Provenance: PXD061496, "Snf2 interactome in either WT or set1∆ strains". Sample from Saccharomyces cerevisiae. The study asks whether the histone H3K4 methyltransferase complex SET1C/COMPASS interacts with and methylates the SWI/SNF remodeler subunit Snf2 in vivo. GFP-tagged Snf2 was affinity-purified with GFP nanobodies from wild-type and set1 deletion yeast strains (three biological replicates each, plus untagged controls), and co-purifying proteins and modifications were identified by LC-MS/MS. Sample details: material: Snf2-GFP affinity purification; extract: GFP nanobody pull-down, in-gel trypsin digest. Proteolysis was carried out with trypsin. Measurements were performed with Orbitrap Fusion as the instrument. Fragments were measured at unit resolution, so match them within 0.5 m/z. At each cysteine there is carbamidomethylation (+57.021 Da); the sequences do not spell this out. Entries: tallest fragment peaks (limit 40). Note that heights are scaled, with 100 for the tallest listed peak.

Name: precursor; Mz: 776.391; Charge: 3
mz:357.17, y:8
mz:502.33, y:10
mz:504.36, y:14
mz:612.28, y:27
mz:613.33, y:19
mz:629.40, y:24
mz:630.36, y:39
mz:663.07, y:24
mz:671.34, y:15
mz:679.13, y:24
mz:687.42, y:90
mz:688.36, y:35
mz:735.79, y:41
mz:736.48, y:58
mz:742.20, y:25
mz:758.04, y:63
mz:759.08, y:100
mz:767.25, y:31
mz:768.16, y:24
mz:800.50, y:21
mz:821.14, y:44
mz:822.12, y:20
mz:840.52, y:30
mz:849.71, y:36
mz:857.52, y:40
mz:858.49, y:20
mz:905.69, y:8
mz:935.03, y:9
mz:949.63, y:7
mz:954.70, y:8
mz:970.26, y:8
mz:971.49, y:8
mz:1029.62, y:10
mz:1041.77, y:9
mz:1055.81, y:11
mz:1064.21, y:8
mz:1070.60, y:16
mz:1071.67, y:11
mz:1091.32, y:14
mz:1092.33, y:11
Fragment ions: y(6) (687.42); b(15)²⁺ (821.14); y(13)²⁺ (735.79); b(8) (857.52); y(5) or b(6) (630.36); y(15)²⁺ or b(16)²⁺ (849.71); y(6) M+1 (688.36); b(6)-H2O or y(5)-H2O (612.28); y(11)²⁺ (629.40); y(12)²⁺ (679.13); y(7) (800.50); b(8) M+1 (858.49); b(10) (1070.60); b(20)²⁺ (1091.32); b(10) M+1 (1071.67); y(9) (1029.62); y(4) (502.33); b(19)²⁺ (1041.77); y(19)²⁺ (1064.21); b(9) (971.49); y(3)-NH3 (357.17)
Peptide: SLN[+0.9840]SNININVNNN[+0.9840]NIGQQQVK
ID confidence: 20%
Not ruled out: SLNSN[+0.9840]ININVNNN[+0.9840]NIGQQQVK, 20%; SLN[+0.9840]SNININVNNNN[+0.9840]IGQQQVK, 10%; SLNSN[+0.9840]ININVNNNN[+0.9840]IGQQQVK, 10%; something unlisted, 40%
Neutral mass: 2326.151 Da